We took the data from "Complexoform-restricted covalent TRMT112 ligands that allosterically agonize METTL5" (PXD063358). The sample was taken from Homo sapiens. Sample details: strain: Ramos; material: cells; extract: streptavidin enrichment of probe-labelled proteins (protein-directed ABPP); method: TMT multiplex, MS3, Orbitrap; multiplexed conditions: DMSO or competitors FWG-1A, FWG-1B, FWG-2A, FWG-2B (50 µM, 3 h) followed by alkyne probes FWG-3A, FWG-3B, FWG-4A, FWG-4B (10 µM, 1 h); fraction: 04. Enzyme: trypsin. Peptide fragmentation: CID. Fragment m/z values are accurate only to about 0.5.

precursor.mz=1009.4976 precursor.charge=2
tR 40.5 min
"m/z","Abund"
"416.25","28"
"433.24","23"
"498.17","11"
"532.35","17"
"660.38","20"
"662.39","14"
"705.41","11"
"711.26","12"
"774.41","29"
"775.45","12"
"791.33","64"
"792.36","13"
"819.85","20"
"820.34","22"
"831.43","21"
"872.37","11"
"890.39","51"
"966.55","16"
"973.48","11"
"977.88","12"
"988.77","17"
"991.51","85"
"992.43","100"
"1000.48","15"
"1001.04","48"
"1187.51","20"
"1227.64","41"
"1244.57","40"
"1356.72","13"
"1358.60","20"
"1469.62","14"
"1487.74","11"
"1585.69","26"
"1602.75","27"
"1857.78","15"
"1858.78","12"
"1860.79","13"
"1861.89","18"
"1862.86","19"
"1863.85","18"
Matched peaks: 416.25 is y3 +IQR | 662.39 is y5 +MD | 791.33 is y6 +E | 1187.51 is y10 | 1244.57 is y11 +G | 1358.60 is y12 +N | 1585.69 is y14 +VQ | 433.24 is b1 +[+304.2071]-Q | 532.35 is b2 +V | 660.38 is b3 +Q | 774.41 is b4 +N | 831.43 is b5 +G | 1227.64 is b9 | 1356.72 is b10 +E | 1487.74 is b11 +M | 1602.75 is b12 +D | 1469.62 is y13-NH3 or b11-H2O | 1000.48 is precursor-H2O++ | 775.45 is b4 iso1 | 792.36 is y6 iso1
Plausible peptides:
  [+304.2071]-QVQNGPSPDEMDIQR (confidence 99%)
Chemical formula: C77[13C]7H137N23[15N]2O30S
Precursor error: -2.6 ppm
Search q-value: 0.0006
Protein match: Ena/VASP-like protein (EVL, Q9UI08)
Protein's organism: Homo sapiens
Order not shown by the fragments: P6-D9, I13-R15